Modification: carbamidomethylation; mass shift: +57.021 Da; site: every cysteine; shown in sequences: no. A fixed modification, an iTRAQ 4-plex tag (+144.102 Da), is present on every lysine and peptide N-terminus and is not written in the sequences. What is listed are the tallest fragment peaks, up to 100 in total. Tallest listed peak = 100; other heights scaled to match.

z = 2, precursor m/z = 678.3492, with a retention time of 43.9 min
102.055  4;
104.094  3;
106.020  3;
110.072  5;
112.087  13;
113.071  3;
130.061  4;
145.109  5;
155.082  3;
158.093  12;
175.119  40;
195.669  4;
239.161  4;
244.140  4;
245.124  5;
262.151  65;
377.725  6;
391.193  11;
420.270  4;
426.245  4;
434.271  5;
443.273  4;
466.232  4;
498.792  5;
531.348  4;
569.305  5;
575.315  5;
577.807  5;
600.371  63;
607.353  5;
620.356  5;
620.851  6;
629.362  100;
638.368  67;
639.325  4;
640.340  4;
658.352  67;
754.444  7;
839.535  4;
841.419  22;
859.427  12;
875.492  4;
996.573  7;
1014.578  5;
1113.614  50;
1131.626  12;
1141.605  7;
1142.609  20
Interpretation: KGGS[Phospho]PGLESR - 0.99
Formula: C48[13C]6H95N16[15N]2O20P; Mass error: -0.8 ppm; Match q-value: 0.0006; Source protein: Polyhomeotic-like protein 3 (Phc3, Q8CHP6); Organism: Mus musculus; Measured neutral mass: 1354.684 Da
Marked peaks:
- parent-H3PO4++, 629.362
- y6, 658.352
- y2, 262.151
- b4-H3PO4, 600.371
- y1, 175.119
- y9-H3PO4, 841.419
- R-NH3 immonium, 112.087
- y1-NH3, 158.093
- y3, 391.193
- b6-H3PO4, 754.444
- b8-H3PO4, 996.573
- b6-H3PO4++, 377.725
- b7-H3PO4++, 434.271
- whole tag, 145.109
- y2-NH3, 245.124
- b8-H3PO4++, 498.792
- y6-H2O, 640.340
- y2-H2O, 244.140
- b3, 531.348
- E immonium, 102.055
- int PG, 155.082

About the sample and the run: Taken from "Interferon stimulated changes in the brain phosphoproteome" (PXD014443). Sample species: Mus musculus. Recorded for this sample: material: primary astrocytes; extract: singly phosphorylated peptides; fraction: 2. Peptides were generated by digestion with trypsin. The measurements were made on Q Exactive.